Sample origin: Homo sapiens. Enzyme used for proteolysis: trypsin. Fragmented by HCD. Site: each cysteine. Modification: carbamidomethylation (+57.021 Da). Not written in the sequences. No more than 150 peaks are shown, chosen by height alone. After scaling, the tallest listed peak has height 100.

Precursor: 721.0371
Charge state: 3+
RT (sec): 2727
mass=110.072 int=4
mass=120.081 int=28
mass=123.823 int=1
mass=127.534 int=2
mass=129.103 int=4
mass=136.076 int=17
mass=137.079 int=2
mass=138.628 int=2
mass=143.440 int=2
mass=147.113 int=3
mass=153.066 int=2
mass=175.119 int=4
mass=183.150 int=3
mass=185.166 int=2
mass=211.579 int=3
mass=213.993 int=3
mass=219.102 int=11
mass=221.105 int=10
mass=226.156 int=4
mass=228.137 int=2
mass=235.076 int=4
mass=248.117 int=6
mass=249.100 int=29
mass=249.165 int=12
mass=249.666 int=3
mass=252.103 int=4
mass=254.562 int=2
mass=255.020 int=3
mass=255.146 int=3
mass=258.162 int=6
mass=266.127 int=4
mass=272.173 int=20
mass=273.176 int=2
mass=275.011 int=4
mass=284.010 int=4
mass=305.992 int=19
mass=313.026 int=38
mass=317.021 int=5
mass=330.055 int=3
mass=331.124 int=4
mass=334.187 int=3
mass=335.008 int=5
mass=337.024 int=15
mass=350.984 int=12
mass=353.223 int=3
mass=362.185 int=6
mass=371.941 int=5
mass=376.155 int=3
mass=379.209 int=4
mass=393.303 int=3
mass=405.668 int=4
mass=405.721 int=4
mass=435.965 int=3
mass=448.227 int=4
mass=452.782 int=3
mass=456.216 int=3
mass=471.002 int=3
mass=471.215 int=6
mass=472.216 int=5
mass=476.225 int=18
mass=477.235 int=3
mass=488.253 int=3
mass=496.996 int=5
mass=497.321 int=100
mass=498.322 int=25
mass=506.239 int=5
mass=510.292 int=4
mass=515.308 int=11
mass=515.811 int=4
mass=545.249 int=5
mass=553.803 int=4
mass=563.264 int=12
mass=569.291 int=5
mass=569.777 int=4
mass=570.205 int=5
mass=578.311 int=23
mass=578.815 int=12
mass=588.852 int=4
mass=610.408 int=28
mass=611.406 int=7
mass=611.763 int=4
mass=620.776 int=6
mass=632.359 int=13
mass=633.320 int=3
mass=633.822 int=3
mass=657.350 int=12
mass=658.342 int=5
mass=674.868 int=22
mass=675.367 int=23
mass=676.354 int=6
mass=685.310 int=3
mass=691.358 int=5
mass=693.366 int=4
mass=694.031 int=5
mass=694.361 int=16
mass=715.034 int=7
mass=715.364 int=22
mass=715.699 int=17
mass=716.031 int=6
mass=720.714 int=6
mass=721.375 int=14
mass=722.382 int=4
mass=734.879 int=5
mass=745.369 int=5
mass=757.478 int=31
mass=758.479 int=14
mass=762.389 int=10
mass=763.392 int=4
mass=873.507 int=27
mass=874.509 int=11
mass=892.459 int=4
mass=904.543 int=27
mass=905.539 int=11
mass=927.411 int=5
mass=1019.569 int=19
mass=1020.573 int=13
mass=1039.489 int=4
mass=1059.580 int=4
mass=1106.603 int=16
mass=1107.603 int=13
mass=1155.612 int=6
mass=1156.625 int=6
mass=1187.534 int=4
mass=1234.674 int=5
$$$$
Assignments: {"497.321": "y4", "757.478": "y6", "249.100": "b2-NH3", "120.081": "imm F", "610.408": "y5", "904.543": "y7", "498.322": "y4 iso1", "675.367": "b6-H2O", "715.364": "p-NH3^3+", "272.173": "y2", "1019.569": "y8", "476.225": "b4-NH3", "715.699": "p-NH3^3+ iso1", "1106.603": "y9", "758.479": "y6 iso1", "1020.573": "y8 iso1", "1107.603": "y9 iso1", "563.264": "b5-NH3", "249.165": "y4^2+", "905.539": "y7 iso1", "762.389": "b7-H2O", "611.406": "y5 iso1", "715.034": "p-H2O^3+", "676.354": "b6-NH3", "248.117": "b2-H2O", "716.031": "p-NH3^3+ iso2", "362.185": "b3-NH3", "620.776": "b11-NH3^2+", "1234.674": "y10", "691.358": "y11^2+", "734.879": "y12^2+", "266.127": "b2", "226.156": "int. PK", "693.366": "b6", "110.072": "imm H", "175.119": "y1", "553.803": "y9^2+", "763.392": "b7-H2O iso1", "510.292": "y8^2+", "379.209": "b3", "235.076": "int. SM(+15.99)", "452.782": "y7^2+", "249.666": "y4^2+ iso1", "255.146": "y2-NH3", "273.176": "y2 iso1", "228.137": "int. LN"}
Putative IDs: {"QHLNSISM(+15.99)QSDFFLPKPR": 0.99}
Modifications: oxidation on M8 | Precursor error: +5.0 ppm | Species: Homo sapiens